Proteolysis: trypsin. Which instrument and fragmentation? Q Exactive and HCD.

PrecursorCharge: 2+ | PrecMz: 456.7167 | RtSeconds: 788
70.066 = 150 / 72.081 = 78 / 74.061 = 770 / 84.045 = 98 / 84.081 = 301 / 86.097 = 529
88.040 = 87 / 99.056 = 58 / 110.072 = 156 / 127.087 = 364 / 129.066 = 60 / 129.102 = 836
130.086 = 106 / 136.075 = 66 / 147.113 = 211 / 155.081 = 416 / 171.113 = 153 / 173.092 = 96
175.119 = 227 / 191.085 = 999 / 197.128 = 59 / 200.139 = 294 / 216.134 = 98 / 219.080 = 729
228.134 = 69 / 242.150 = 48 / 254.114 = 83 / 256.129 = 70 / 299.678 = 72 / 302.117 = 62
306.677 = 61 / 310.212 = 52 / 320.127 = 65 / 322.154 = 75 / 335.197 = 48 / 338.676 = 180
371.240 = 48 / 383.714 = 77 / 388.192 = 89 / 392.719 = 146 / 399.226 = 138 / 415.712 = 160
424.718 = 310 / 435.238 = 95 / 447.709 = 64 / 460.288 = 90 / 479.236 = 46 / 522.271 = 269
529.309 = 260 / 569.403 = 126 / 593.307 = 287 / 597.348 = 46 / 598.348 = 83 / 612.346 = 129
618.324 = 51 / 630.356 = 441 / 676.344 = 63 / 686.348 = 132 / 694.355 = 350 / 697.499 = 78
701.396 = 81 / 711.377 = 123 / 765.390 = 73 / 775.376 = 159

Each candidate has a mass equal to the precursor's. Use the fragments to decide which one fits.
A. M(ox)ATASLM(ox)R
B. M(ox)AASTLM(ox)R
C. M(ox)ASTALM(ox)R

Choice A, M(ox)ATASLM(ox)R. Compare the matched b and y ions: 9 for A, 6 for B and 6 for C.

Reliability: 99%
Interpreted peaks:
  175.119 y1
  322.154 y2
  435.238 y3
  522.271 y4
  593.307 y5
  694.355 y6
  765.390 y7
  219.080 b2
  320.127 b3
  371.240 y3-CH4SO
  529.309 y5-CH4SO
  630.356 y6-CH4SO
  676.344 y6-H2O
  338.676 y6-H2O++
  701.396 y7-CH4SO
  155.081 b2-CH4SO
  256.129 b3-CH4SO
  302.117 b3-H2O
  191.085 a2
  424.718 parent-CH4SO++
  447.709 parent-H2O++
  74.061 immonium T
  86.097 immonium L/I